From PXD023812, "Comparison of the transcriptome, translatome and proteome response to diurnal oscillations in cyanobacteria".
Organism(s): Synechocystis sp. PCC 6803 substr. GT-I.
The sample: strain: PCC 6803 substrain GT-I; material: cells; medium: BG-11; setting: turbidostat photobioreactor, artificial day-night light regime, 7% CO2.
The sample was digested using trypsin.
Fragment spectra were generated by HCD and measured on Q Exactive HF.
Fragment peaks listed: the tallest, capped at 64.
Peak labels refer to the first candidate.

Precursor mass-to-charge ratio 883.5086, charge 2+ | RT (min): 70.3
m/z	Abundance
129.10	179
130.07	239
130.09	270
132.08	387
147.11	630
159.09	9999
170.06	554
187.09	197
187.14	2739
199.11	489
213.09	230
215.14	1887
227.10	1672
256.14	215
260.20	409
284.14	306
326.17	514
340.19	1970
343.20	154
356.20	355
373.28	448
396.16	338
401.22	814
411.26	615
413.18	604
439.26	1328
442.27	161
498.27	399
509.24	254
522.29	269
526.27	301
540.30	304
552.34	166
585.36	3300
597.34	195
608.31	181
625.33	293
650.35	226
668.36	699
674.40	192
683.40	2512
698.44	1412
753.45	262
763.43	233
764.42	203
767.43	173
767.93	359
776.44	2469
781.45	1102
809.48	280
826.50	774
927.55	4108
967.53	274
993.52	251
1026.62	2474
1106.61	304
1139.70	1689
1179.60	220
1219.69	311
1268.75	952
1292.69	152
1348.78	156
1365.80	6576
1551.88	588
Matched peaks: {"147.11": "y1", "260.20": "y2", "373.28": "y3", "585.36": "y5", "698.44": "y6", "826.50": "y7", "927.55": "y8", "1026.62": "y9", "1139.70": "y10", "1268.75": "y11", "1365.80": "y12", "683.40": "y12++", "1551.88": "y13", "776.44": "y13++", "215.14": "b2", "401.22": "b3", "498.27": "b4", "129.10": "y1-H2O", "130.09": "y1-NH3", "809.48": "y7-NH3", "1348.78": "y12-NH3", "674.40": "y12-H2O++", "767.43": "y13-H2O++", "767.93": "y13-NH3++", "187.14": "a2", "199.11": "internal-PE-CO", "213.09": "internal-PD", "227.10": "internal-PE", "256.14": "internal-WP-CO", "284.14": "internal-WP", "326.17": "internal-LPD", "340.19": "internal-PEL", "343.20": "internal-TQL", "413.18": "internal-WPE", "439.26": "internal-PELV", "442.27": "internal-LVTQ", "526.27": "internal-IWPE", "540.30": "internal-PELVT", "668.36": "internal-PELVTQ", "159.09": "imm. W"}
Best match: TIWPELVTQLPDLIK (99%)
Calculated mass: 1765.0026 Da; Mass error: +0.0 ppm; Matched intensity: 88%; Cleavages seen: 12 of 14; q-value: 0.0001; From protein: Flotillin family inner membrane protein sll1021 (sll1021, P72929); Protein positions: 559-573; Species: Synechocystis sp.